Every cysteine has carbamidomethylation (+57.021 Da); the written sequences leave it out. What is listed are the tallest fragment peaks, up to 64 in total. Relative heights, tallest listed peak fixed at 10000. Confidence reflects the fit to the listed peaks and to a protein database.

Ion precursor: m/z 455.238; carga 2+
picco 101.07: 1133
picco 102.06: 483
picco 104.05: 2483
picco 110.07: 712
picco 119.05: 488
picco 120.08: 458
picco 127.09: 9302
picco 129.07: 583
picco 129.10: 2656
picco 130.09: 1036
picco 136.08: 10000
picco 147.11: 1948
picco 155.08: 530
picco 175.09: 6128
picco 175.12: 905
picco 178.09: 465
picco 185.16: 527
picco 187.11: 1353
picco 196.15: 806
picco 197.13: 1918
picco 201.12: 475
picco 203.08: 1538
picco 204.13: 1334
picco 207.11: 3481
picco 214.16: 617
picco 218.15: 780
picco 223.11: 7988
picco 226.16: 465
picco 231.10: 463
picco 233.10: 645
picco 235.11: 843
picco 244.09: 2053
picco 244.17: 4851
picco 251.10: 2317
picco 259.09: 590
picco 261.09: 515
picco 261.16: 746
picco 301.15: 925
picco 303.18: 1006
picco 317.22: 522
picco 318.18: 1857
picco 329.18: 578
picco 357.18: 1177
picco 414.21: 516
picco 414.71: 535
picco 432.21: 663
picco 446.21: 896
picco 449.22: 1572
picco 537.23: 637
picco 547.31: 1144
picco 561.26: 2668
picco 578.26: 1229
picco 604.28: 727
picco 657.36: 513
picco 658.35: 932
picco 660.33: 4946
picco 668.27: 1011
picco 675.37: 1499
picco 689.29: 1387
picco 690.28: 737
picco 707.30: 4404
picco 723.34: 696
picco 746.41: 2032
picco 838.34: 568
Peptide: YAQTEVAK (0.99)
Mods: none
Intensity explained: 29%
Backbone bonds with an ion: 6 of 7
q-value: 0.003
Order not fixed by the main ion series: T4-E5
Labelled peaks: 101.07 (imm(Q)), 102.06 (imm(E)), 129.10 (y1-H2O), 130.09 (y1-NH3), 136.08 (imm(Y)), 147.11 (y1), 201.12 (y2-NH3), 207.11 (a2), 218.15 (y2), 235.11 (b2), 301.15 (AQT internal), 317.22 (y3), 329.18 (y6-H2O++), 446.21 (b4-H2O), 547.31 (y5), 657.36 (y6-H2O), 658.35 (y6-NH3), 675.37 (y6), 746.41 (y7)

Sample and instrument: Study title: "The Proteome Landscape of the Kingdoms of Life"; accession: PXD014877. Sample details: organism: Gallus gallus; fraction: high-pH fraction 7. For digestion, trypsin was used. MS2 spectra: HCD, acquired on Q Exactive.